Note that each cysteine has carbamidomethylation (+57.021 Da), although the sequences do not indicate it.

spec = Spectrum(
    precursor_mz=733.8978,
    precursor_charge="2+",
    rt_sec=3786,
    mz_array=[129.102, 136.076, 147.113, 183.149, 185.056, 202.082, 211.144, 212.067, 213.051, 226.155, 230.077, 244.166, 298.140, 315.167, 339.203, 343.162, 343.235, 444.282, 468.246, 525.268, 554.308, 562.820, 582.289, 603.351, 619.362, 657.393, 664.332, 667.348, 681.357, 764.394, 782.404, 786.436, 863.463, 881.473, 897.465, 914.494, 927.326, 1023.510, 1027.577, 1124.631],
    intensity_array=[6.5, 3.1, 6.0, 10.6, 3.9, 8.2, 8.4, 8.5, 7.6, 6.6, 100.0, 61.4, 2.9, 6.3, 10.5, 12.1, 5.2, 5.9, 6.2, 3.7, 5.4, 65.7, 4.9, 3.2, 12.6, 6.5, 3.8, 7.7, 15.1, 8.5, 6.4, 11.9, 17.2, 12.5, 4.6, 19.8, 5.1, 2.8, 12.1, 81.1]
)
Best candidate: DNLPLQENVTVPK
Conf.: high
Elemental formula: C64H107N17O22; Calculated mass: 1465.7777 Da; Precursor error: +2.3 ppm; Cleavages seen: 10 of 12; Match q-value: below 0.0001; Protein's organism: Cricetulus griseus; Order not shown by the fragments: D1-N2, N8-V9
Explained peaks: 129.102 y1-H2O; 147.113 y1; 183.149 LP-CO internal; 202.082 a2; 211.144 LP internal; 212.067 b2-H2O; 213.051 b2-NH3; 226.155 y2-H2O; 230.077 b2; 244.166 y2; 315.167 a3; 339.203 PLQ internal; 343.162 b3; 343.235 y3; 444.282 y4; 468.246 PLQE internal; 554.308 y10-NH3++; 562.820 y10++; 582.289 PLQEN internal; 619.362 y11++; 657.393 y6; 664.332 b6-NH3; 681.357 b6; 786.436 y7; 897.465 y8-NH3; 914.494 y8; 1023.510 b9; 1027.577 y9; 1124.631 y10

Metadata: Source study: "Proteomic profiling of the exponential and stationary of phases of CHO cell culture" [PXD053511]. The sample was sourced from Cricetulus griseus. Conditions of this sample: strain: CHO-K1GS (non-antibody producing); material: cell pellet; medium: CD FortiCHO with 4 mM L-glutamine; treatment: cycloheximide before harvest; dose: 100 µg/ml for 5 min; time: 96 h (exponential phase). Enzyme: trypsin. MS instrument: Orbitrap Eclipse | fragmentation: HCD.